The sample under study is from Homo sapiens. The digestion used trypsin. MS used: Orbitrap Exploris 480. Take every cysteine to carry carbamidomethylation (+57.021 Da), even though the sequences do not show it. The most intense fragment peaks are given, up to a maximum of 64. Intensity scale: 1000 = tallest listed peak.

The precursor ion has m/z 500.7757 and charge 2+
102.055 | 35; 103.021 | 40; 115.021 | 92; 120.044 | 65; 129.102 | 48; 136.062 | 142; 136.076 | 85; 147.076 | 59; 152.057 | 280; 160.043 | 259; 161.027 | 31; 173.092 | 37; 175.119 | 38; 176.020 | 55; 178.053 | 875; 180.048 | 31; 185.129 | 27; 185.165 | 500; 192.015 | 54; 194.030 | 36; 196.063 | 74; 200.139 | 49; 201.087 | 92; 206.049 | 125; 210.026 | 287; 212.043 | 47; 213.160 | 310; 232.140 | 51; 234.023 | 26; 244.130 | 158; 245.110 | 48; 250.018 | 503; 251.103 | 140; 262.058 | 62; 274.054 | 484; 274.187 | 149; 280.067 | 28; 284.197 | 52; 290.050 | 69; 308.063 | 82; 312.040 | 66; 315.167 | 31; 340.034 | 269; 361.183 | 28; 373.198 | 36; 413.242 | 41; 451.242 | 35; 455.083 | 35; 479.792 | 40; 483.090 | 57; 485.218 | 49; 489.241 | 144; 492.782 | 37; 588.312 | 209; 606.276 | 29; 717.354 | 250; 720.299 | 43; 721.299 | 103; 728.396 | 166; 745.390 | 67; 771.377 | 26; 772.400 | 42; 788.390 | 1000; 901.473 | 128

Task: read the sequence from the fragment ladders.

With m/z 500.7757 and charge 2+, the precursor has a neutral mass of 999.537 Da.

y ions in order from the C-terminus, measured from water plus a proton (19.018):
y1 175.119: +156.101 = R
y2 232.140: +57.021 = G
y3 361.183: +129.043 = E
y4 489.241: +128.058 = Q
y5 588.312: +99.071 = V
y6 717.354: +129.042 = E
y7 788.390: +71.036 = A
y8 901.473: +113.083 = L/I
Subtract the last y ion from the whole peptide (MH+): 99.07 = V

b-ion ladder, read starting at the N-terminus, from a single proton (1.007):
b2 213.160: +212.153 = possibly L/I + V (order not shown)
b3 284.197: +71.037 = A
b4 413.242: +129.045 = E

matched_peptide = VLAEVQEGR; calculated_mass = 999.535 Da. Telling L from I takes more than these masses.

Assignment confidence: 0.99
Fragment assignments: 788.390: y7, 185.165: a2, 213.160: b2, 717.354: y6, 588.312: y5, 489.241: y4, 901.473: y8, 284.197: b3, 232.140: y2, 413.242: b4, 175.119: y1, 451.242: y8++, 102.055: E immonium, 361.183: y3